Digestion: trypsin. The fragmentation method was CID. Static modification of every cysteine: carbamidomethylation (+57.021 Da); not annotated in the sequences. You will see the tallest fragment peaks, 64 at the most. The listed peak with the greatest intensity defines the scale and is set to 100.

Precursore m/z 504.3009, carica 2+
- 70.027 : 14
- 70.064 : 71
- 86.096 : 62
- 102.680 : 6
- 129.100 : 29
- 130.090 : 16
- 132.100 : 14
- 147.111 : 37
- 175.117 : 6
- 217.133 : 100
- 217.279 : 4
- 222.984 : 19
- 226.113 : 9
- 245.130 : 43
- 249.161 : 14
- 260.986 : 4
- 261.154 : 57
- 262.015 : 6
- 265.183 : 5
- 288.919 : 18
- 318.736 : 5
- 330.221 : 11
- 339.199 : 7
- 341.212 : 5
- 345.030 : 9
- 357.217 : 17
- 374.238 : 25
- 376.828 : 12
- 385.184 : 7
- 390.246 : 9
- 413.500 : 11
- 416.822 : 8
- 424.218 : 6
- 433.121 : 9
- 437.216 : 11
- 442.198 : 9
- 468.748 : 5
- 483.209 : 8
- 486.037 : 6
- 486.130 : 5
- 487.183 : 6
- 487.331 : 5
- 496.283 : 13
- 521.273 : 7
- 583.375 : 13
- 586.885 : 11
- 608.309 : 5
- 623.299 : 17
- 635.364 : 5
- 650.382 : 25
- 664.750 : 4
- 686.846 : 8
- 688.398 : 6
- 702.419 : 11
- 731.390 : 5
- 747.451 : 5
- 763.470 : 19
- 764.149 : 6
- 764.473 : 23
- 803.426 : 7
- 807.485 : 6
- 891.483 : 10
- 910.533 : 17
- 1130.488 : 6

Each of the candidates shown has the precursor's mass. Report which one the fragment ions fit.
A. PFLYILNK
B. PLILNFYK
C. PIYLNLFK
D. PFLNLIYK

Candidate A: PFLYILNK. The matched b and y ions number 10 for A, 2 for B, 3 for C and 5 for D.

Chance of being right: 99%
Labelled peaks: a2 (217.13), P immonium (70.06), L/I immonium (86.10), y2 (261.15), b2 (245.13), y1 (147.11), y1-H2O (129.10), y5 (650.38), y3 (374.24), y6 (763.47), y7 (910.53), y3-NH3 (357.22), a3 (330.22), b4 (521.27), int. FLY (424.22), b6 (747.45), y4 (487.33)